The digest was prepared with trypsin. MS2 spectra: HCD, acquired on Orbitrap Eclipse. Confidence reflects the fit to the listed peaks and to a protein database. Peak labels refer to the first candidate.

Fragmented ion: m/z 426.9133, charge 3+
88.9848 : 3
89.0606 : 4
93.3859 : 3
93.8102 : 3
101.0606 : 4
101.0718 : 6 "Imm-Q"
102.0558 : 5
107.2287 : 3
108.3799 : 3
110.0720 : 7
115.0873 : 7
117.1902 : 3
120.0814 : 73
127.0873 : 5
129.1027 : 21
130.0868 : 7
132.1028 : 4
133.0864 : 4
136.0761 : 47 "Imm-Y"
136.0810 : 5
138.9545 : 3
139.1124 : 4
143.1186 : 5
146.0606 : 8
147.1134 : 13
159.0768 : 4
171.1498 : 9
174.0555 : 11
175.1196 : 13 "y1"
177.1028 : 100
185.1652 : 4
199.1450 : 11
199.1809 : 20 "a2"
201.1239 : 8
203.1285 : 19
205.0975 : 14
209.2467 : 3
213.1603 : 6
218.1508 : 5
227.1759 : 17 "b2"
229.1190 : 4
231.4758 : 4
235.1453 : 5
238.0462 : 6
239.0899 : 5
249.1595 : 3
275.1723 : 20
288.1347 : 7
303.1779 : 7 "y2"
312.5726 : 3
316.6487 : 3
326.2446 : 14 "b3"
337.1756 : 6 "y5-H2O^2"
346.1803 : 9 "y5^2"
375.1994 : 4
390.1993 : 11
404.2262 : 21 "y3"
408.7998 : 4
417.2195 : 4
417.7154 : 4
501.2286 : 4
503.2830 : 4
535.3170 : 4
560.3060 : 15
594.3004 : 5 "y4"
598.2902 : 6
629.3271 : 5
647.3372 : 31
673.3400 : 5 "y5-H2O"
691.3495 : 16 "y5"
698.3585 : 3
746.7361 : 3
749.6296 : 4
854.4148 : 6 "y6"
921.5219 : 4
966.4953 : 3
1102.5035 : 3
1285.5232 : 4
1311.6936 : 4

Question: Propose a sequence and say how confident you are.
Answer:
1. LLVVYPW[+3.9949]TQR	90%

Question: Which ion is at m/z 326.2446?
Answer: Assignment for m/z 326.2446: b3, i.e. the first 3 residues (LLV), charge 1+.